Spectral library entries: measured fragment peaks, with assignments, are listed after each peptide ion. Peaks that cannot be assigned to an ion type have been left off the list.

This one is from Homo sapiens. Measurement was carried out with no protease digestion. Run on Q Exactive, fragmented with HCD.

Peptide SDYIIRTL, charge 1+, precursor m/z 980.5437
BEGIN PEAKS
86.097 ... 18 immonium L/I
136.076 ... 5 immonium Y
366.129 ... 15 b3
389.250 ... 3 y3
451.220 ... 3 a4
479.215 ... 15 b4
485.309 ... 4 y4-17
546.337 ... 2 internal-YIIR
592.298 ... 4 b5
731.372 ... 2 b6-17
748.403 ... 11 b6
778.481 ... 100 y6
832.420 ... 2 b7-17
849.446 ... 6 b7
962.528 ... 6 precursor-18
963.513 ... 4 precursor-17
END PEAKS
Match probability: 0.99

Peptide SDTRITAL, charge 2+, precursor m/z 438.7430
BEGIN PEAKS
74.061 ... 8 immonium T
86.097 ... 100 immonium L/I
112.087 ... 2 immonium R-17
132.102 ... 63 y1
175.072 ... 7 a2
203.066 ... 7 b2
203.139 ... 16 y2
328.672 ... 4 b6-18^2
364.192 ... 2 b7-18^2
429.732 ... 2 precursor-18^2
460.214 ... 5 b4
472.289 ... 4 internal-TRIT
545.305 ... 2 a5
573.296 ... 4 b5
656.330 ... 5 b6-18
674.341 ... 8 b6
674.423 ... 10 y6
717.388 ... 6 a7
727.368 ... 3 b7-18
745.383 ... 20 b7
789.449 ... 2 y7
END PEAKS
Match probability: 0.99